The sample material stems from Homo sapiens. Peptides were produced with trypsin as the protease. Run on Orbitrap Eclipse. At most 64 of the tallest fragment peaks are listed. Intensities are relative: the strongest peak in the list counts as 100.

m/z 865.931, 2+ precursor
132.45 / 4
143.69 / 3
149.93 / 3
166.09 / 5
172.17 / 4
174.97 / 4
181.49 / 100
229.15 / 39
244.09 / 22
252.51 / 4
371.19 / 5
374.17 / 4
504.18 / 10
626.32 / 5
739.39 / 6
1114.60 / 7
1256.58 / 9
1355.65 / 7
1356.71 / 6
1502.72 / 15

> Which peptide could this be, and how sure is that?
DQMELFLQNHVFPL (0.99)

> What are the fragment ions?
229.15 [y2], 244.09 [b2], 504.18 [b4], 1114.60 [y9], 1256.58 [b10], 1355.65 [b11], 1356.71 [y11], 1502.72 [b12]

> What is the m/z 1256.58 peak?
Peak m/z 1256.58 -> b10: the first 10 residues (DQMELFLQNH), charge 1+.

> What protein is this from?
Importin-8 (IPO8, O15397), residues 452 to 465.

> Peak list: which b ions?
b2, b4, b10, b11 and b12.

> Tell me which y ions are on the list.
y2, y9 and y11.